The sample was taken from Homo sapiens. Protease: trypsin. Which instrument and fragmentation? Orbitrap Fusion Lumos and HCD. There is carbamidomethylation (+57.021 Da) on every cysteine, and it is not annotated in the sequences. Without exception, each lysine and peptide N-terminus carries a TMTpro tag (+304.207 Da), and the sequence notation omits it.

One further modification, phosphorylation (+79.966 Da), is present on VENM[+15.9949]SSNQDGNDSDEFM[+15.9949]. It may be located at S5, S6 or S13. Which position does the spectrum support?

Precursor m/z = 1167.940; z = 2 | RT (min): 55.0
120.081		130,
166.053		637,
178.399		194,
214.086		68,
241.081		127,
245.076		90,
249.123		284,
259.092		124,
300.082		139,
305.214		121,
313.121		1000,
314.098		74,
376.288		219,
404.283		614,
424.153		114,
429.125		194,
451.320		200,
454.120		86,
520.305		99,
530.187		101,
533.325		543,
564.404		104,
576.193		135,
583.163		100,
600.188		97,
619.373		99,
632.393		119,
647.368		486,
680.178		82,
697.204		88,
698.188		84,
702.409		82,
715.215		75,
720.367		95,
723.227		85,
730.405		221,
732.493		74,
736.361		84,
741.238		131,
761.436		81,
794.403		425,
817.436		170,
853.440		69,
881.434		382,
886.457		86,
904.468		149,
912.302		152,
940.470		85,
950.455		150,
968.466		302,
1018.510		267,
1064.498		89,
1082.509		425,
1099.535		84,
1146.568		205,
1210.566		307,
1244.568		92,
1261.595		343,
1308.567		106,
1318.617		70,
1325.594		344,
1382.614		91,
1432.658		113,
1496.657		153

The modified site is S13, giving VENM[+15.9949]SSNQDGNDS[+79.9663]DEFM[+15.9949]. Evidence: b7 at 1082.509, b8 at 1210.566 and b9 at 1325.594. Fits S13. Does not fit S6. A fit to b5 at 881.434, b7 at 1082.509 and b9 at 1325.594 is obtained with S13 and not with S5.

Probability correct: 99%
Marked peaks: 120.081 immonium F, 166.053 y1, 245.076 internal DE, 249.123 y2-CH4SO, 305.214 intact tag, 313.121 y2, 376.288 a1, 404.283 b1, 424.153 y3-H2O, 533.325 b2, 619.373 a3, 647.368 b3, 730.405 b4-CH4SO, 741.238 y6-H3PO4, 794.403 b4, 817.436 b5-CH4SO, 853.440 a5, 881.434 b5, 904.468 b6-CH4SO, 912.302 y8-H3PO4, 940.470 a6, 950.455 b6-H2O, 968.466 b6, 1018.510 b7-CH4SO, 1064.498 b7-H2O, 1082.509 b7, 1146.568 b8-CH4SO, 1210.566 b8, 1261.595 b9-CH4SO, 1308.567 b9-NH3, 1318.617 b10-CH4SO, 1325.594 b9, 1382.614 b10, 1432.658 b11-CH4SO, 1496.657 b11